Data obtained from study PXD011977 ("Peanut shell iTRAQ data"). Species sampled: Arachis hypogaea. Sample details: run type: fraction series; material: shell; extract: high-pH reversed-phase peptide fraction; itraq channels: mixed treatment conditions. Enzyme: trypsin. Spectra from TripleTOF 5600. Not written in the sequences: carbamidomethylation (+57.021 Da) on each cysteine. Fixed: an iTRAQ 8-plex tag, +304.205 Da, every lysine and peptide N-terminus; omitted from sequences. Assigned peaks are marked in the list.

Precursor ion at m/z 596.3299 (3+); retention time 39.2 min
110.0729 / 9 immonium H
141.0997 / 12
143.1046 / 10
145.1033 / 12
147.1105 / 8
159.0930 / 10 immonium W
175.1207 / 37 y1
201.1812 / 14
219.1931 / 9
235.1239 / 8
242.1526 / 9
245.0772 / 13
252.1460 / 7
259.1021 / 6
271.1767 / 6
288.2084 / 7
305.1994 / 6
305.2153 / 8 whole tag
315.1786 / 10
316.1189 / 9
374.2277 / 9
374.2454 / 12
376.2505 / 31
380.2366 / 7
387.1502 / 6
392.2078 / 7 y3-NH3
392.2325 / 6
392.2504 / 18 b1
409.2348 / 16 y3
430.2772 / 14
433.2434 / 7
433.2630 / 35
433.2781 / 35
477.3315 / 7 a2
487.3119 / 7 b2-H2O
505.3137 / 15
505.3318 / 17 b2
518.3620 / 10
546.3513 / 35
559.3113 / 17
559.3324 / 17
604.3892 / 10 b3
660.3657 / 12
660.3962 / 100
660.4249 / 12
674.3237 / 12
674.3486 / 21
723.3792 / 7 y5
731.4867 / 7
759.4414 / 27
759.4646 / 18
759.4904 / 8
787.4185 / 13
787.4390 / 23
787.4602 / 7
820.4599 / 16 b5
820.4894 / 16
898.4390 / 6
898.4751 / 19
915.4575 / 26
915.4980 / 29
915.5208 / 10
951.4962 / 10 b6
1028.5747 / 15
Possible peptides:
  SIVTDMLQWPHR [near certain]
Calculated monoisotopic mass: 1785.9503 Da
Observed mass: 1785.968 Da
Residues the ladder does not order: T4-D5, Q8-W9, P10-H11